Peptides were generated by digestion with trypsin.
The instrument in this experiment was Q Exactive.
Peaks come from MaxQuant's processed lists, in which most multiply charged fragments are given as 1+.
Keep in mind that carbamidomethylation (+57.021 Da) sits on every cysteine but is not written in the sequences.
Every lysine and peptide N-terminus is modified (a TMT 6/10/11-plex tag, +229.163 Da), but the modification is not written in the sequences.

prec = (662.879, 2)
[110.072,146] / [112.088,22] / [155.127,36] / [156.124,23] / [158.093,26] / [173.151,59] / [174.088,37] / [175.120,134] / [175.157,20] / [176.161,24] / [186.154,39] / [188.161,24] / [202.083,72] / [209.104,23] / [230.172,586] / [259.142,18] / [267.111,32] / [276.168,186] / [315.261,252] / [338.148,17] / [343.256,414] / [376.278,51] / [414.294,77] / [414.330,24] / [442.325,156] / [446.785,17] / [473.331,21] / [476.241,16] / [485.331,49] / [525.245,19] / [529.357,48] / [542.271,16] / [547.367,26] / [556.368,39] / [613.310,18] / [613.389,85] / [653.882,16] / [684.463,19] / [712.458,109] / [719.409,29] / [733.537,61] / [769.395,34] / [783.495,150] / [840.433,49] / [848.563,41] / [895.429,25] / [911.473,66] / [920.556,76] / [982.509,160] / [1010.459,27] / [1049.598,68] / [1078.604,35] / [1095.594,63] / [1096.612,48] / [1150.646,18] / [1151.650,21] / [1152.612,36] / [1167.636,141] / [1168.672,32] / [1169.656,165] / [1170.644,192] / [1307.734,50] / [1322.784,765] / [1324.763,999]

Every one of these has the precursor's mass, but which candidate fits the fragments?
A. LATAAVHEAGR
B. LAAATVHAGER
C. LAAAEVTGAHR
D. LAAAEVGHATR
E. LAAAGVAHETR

Answer: E
Number of matched b and y ions: 6 for A, 10 for B, 10 for C, 12 for D and 18 for E.

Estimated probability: 0.99
Matched peaks:
| m/z | ion |
|---|---|
| 175.120 | y1 |
| 276.168 | y2 |
| 542.271 | y4 |
| 613.310 | y5 |
| 769.395 | y7 |
| 840.433 | y8 |
| 911.473 | y9 |
| 982.509 | y10 |
| 343.256 | b1 |
| 414.294 | b2 |
| 485.331 | b3 |
| 556.368 | b4 |
| 613.389 | b5 |
| 712.458 | b6 |
| 783.495 | b7 |
| 920.556 | b8 |
| 1049.598 | b9 |
| 1150.646 | b10 |
| 158.093 | y1-NH3 |
| 259.142 | y2-NH3 |
| 525.245 | y4-NH3 |
| 315.261 | a1 |
| 684.463 | a6 |
| 653.882 | parent-H2O^2 |
| 1324.763 | parent |
| 338.148 | int(AHE) |
| 110.072 | imm. H |
| 112.088 | imm. R-NH3 |
| 230.172 | cleaved tag |
| 1151.650 | b10+i |